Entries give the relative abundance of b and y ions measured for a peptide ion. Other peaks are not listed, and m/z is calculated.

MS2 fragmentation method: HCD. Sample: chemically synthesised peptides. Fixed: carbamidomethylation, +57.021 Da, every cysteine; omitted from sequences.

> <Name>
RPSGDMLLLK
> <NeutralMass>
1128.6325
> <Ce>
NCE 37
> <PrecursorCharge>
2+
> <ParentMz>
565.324
"M/Z","Relative intensity","label"
"147.113","62","y_1"
"254.161","1","b_2"
"260.197","40","y_2"
"322.645","2","b_6(2+)"
"373.281","7","y_3"
"379.187","6","b_7(2+)"
"435.729","1","b_8(2+)"
"513.242","41","b_5"
"617.405","3","y_5"
"644.282","58","b_6"
"757.366","100","b_7"
"870.450","85","b_8"
"983.534","17","b_9"

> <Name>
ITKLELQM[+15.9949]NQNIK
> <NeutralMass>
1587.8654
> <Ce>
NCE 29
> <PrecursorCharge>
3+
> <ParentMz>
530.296
"M/Z","Relative intensity","label"
"147.113","19","y_1"
"215.139","17","b_2"
"260.197","9","y_2"
"343.234","10","b_3"
"349.726","3","b_6(2+)"
"374.240","11","y_3"
"382.192","5","y_6(2+)"
"413.755","4","b_7(2+)"
"446.221","3","y_7(2+)"
"456.318","8","b_4"
"487.273","2","b_8(2+)"
"502.298","8","y_4"
"502.763","4","y_8(2+)"
"585.361","23","b_5"
"616.341","33","y_5"
"623.827","2","y_10(2+)"
"665.345","3","b_11(2+)"
"687.874","43","y_11(2+)"
"698.445","12","b_6"
"721.887","1","b_12(2+)"
"738.398","100","y_12(2+)"
"763.377","42","y_6"
"826.503","5","b_7"
"891.435","9","y_7"
"1004.519","7","y_8"
"1133.562","10","y_9"
"1246.646","9","y_10"
"1329.683","2","b_11"

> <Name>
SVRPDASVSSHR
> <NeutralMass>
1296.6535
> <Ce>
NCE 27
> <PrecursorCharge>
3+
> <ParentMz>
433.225
"M/Z","Relative intensity","label"
"175.119","9","y_1"
"187.108","2","b_2"
"200.109","3","y_3(2+)"
"243.625","14","y_4(2+)"
"293.159","4","y_5(2+)"
"312.178","7","y_2"
"313.666","6","b_6(2+)"
"336.675","2","y_6(2+)"
"343.209","4","b_3"
"357.182","8","b_7(2+)"
"399.210","23","y_3"
"406.717","3","b_8(2+)"
"450.233","3","b_9(2+)"
"478.233","4","y_9(2+)"
"486.242","100","y_4"
"555.289","14","b_5"
"556.284","8","y_10(2+)"
"585.310","16","y_5"
"626.326","20","b_6"
"672.342","7","y_6"
"713.358","65","b_7"
"812.426","11","b_8"

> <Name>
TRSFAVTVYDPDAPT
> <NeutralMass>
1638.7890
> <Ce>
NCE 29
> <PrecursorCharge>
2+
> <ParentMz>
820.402
"M/Z","Relative intensity","label"
"217.118","100","y_2"
"288.155","7","y_3"
"500.235","11","y_5"
"563.294","2","b_5"
"615.262","2","y_6"
"662.362","7","b_6"
"763.410","4","b_7"
"862.478","8","b_8"
"1025.542","7","b_9"
"1140.568","31","b_10"
"1352.648","16","b_12"
"1423.685","22","b_13"

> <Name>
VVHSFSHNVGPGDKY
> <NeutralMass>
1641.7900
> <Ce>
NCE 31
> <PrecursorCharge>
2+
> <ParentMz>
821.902
"M/Z","Relative intensity","label"
"199.144","3","b_2"
"310.176","25","y_2"
"336.203","55","b_3"
"423.235","14","b_4"
"425.203","4","y_3"
"454.722","3","b_8(2+)"
"482.225","3","y_4"
"504.257","2","b_9(2+)"
"532.767","3","b_10(2+)"
"537.254","1","y_10(2+)"
"570.303","6","b_5"
"579.277","28","y_5"
"609.804","1","b_12(2+)"
"636.299","52","y_6"
"654.304","10","y_12(2+)"
"657.336","8","b_6"
"667.318","8","b_13(2+)"
"722.834","100","y_13(2+)"
"731.365","10","b_14(2+)"
"735.367","12","y_7"
"772.368","13","y_14(2+)"
"794.394","4","b_7"
"849.410","14","y_8"
"908.437","18","b_8"
"986.469","10","y_9"
"1007.506","21","b_9"
"1064.527","14","b_10"
"1073.501","16","y_10"
"1218.601","2","b_12"
"1220.569","16","y_11"
"1307.601","33","y_12"
"1333.628","6","b_13"
"1444.660","8","y_13"

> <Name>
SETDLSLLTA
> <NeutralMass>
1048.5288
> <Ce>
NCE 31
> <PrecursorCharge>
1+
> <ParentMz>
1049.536
"M/Z","Relative intensity","label"
"191.103","13","y_2"
"217.082","96","b_2"
"304.187","5","y_3"
"318.130","31","b_3"
"433.157","100","b_4"
"546.241","56","b_5"
"633.273","51","b_6"
"746.357","27","b_7"
"859.441","8","b_8"
"960.488","2","b_9"